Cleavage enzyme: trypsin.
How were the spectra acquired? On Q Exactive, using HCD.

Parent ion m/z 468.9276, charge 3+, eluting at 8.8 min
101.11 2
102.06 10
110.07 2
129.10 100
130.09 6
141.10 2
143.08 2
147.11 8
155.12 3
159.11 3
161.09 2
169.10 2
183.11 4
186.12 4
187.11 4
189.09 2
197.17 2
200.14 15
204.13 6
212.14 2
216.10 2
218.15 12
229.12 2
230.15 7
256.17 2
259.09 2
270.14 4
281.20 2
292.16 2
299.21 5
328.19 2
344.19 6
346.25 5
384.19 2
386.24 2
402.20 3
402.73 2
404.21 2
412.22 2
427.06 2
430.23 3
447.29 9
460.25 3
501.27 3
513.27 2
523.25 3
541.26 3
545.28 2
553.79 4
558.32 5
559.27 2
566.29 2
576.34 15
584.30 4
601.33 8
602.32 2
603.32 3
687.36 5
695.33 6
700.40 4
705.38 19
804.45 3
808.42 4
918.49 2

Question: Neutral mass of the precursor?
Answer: It comes to 1403.761 Da, via (m/z − 1.00728) × 3.

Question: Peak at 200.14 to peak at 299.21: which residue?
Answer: A difference of 99.07 is observed; it matches valine (V), residue mass 99.07.

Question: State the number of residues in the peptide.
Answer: Its length is 13 residues.

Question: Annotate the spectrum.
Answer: y1 +K at 147.11, y2 +A at 218.15, y3 +K at 346.25, y4 +T at 447.29, y5 +E at 576.34, y6 +E at 705.38, y7 +V at 804.45, y7²⁺ at 402.73, y8 +N at 918.49, y10²⁺ +ST at 553.79, y11²⁺ +V at 603.32, b2 +AK at 200.14, b3 +V at 299.21, b4 +S at 386.24, b6 +TN at 601.33, b7 +V at 700.40, y1-H2O at 129.10, y1-NH3 at 130.09, y5-H2O at 558.32, y6-H2O at 687.36, y6-H2O²⁺ at 344.19, y9-H2O²⁺ at 501.27, y10-NH3²⁺ at 545.28, b2-NH3 at 183.11, b3-H2O at 281.20, b3-H2O²⁺ at 141.10, b6-NH3 at 584.30, b6-H2O²⁺ at 292.16, int(VS-CO) at 159.11, int(ST-CO) at 161.09, int(VS-H2O) at 169.10, int(VS) at 187.11, int(ST) at 189.09, int(TK-H2O) at 212.14, int(TN) at 216.10, int(VE) at 229.12, int(TK) at 230.15, int(EE) at 259.09, int(VSTN) at 402.20, int(ETKA) at 430.23, immonium K at 101.11, immonium E at 102.06

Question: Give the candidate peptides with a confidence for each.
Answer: {"AKVSTNVEETKAK": "very high"}

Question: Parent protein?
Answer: Apolipoprotein A-I (APOA1, B5XBH3), residues 170 to 182.